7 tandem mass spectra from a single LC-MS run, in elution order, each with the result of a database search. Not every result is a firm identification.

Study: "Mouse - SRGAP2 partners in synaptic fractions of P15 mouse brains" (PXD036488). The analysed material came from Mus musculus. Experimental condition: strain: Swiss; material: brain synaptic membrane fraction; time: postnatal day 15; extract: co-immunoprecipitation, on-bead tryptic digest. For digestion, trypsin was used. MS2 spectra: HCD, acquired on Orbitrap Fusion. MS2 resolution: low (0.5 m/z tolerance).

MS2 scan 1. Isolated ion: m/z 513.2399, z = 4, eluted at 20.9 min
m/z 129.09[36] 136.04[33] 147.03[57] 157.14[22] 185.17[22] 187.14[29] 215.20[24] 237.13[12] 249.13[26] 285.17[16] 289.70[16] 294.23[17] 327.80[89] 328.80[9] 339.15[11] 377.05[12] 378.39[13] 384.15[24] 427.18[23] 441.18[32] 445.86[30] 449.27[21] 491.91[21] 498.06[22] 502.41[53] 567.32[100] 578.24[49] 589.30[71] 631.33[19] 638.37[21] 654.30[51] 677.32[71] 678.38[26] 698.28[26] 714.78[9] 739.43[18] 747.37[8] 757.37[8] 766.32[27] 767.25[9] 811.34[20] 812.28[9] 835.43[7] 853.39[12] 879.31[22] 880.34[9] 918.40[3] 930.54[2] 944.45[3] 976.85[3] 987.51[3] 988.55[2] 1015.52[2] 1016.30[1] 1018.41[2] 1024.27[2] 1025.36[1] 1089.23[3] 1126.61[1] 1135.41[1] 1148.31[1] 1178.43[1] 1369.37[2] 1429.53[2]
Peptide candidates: none found

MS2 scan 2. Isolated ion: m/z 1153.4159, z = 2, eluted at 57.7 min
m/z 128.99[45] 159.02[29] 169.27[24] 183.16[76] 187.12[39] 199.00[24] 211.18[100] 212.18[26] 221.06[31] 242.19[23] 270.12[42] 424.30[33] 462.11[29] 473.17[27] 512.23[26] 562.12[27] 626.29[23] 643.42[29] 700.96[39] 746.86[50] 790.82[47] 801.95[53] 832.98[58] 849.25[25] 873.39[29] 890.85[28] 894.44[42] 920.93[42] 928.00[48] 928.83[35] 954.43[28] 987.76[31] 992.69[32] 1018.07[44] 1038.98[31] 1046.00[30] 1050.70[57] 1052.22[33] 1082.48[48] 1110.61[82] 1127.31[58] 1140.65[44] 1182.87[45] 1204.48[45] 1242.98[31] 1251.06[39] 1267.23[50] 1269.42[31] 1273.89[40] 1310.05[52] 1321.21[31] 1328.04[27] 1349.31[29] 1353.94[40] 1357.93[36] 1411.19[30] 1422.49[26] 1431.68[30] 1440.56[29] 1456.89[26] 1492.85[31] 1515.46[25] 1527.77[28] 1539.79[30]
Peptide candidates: no reliable match

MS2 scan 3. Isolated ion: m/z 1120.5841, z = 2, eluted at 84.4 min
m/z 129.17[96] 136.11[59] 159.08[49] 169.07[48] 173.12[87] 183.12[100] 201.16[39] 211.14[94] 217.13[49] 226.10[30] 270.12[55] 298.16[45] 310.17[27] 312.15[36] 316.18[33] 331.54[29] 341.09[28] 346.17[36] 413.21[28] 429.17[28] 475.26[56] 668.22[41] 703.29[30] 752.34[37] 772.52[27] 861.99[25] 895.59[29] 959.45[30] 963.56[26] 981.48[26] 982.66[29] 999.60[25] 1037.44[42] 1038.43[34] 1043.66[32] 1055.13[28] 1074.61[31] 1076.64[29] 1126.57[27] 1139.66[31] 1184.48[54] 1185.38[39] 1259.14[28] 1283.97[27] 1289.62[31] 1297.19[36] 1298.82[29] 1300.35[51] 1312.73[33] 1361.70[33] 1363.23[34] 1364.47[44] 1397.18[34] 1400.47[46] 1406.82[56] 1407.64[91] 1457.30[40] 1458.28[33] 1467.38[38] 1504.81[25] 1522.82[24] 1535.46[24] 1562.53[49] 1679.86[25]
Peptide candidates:
1. [Gln->pyro-Glu]-QADLSGITGTKDLIVSQM[Oxidation]VHK: very weak
2. KWAGLSIGQDIEVALYSFDK: very weak
Labelled peaks, assuming the first: y1-H2O 129.17, b2 183.12, a3 270.12, b3 298.16, b7 668.22, b8-NH3 752.34

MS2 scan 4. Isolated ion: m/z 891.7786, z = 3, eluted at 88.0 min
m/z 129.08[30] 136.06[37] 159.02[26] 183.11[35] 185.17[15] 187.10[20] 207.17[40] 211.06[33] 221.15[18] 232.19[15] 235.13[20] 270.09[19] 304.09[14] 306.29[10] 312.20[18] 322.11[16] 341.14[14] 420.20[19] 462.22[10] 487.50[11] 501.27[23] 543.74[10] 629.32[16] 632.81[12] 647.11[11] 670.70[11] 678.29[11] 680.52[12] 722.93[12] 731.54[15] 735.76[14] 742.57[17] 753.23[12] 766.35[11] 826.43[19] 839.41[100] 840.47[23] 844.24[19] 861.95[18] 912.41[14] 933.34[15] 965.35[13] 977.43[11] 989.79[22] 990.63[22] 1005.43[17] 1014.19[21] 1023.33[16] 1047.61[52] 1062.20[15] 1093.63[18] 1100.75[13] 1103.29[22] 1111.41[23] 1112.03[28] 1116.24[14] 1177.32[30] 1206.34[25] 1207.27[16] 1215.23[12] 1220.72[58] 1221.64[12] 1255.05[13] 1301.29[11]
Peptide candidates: no peptide assigned

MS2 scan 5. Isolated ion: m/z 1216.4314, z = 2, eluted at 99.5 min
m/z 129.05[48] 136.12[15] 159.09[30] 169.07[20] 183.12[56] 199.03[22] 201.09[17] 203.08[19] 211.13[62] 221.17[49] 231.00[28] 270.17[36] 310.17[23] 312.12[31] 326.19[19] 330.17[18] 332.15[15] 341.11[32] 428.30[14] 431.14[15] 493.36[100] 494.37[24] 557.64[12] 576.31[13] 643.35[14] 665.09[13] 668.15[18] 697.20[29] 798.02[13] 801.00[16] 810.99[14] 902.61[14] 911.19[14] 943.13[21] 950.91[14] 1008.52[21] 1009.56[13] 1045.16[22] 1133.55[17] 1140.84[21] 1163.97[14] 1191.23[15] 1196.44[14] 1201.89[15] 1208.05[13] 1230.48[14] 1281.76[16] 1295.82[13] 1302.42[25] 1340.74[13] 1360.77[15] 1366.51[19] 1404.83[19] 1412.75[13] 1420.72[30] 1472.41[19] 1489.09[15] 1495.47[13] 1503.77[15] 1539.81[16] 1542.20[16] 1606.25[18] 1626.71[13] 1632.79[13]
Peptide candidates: not identified

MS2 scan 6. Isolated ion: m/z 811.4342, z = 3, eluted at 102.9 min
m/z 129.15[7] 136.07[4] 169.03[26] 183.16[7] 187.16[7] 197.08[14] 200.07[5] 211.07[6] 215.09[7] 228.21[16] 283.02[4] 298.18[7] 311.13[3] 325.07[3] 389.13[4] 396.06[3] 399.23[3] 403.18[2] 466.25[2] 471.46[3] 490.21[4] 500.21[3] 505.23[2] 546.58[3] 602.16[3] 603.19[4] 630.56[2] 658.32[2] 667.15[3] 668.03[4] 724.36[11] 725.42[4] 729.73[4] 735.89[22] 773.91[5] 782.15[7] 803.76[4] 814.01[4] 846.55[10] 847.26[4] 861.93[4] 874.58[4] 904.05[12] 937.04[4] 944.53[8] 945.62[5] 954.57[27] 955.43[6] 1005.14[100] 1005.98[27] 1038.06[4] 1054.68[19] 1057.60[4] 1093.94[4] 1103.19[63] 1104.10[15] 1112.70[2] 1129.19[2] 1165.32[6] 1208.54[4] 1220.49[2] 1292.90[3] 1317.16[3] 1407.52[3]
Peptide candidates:
1. LNPVTTDEDLEIIFSRFGPIR: very strong
From protein: Peptidyl-prolyl cis-trans isomerase-like 4 (Ppil4, Q9CXG3)
Order not shown by the fragments: L1-N2, D9-L10, E11-R21
Labelled peaks: a2 200.07, b2-NH3 211.07, b2 228.21, b3 325.07, y11++ 668.03, y12++ or b7-NH3 724.36, y19+++ 735.89, y13++ 782.15, y14++ 846.55, y15++ 904.05, y16++ 954.57, y17++ 1005.14, y18++ 1054.68, y19++ 1103.19

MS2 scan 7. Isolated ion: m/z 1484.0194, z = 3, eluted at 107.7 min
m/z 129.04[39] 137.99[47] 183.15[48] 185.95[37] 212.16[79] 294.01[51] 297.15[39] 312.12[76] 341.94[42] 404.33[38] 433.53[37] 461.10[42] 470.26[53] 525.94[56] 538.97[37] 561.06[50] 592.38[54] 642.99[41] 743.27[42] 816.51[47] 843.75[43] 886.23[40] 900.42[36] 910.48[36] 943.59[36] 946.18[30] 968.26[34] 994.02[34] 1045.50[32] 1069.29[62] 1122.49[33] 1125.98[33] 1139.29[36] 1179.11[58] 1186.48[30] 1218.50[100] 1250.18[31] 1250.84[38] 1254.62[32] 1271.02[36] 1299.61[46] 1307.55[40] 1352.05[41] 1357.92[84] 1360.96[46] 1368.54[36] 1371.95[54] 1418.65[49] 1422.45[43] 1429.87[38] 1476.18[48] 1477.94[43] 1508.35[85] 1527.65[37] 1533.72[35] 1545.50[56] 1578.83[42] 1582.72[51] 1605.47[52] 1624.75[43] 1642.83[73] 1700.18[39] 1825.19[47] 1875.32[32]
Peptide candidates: unassigned